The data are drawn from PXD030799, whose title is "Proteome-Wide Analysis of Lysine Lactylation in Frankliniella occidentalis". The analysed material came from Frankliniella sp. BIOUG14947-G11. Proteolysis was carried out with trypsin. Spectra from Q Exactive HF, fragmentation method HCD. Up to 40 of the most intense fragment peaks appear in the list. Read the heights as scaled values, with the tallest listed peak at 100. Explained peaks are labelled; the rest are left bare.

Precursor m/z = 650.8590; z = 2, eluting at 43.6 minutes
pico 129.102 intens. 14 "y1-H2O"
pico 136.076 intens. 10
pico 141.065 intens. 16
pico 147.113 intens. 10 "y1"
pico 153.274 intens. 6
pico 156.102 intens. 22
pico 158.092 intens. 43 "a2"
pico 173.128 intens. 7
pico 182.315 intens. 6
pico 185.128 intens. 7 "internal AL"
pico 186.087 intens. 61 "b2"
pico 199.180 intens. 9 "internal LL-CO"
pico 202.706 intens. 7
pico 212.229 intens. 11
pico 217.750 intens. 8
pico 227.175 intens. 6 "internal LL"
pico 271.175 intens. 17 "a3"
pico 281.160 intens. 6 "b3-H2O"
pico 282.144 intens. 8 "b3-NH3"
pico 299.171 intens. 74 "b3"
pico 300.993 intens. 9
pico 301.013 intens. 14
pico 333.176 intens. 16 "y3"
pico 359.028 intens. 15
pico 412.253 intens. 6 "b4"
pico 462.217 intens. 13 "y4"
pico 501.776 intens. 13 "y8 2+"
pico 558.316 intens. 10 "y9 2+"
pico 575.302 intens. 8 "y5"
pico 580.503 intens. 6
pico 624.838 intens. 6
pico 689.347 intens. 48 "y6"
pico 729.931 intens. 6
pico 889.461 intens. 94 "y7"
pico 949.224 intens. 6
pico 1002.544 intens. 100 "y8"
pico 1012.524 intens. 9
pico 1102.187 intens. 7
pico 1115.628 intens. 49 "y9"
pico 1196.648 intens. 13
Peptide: NALLK[Lactyl]NLEGEK
Match probability: 0.90
Runners-up: none
Precursor mass error: +0.0 ppm | Intensity explained: 77% | Backbone bonds with an ion: 8 of 10 | From protein: Myosin heavy chain, muscle isoform X5 (LOC113201709, A0A9C6XQK9) | Observed mass: 1299.703 Da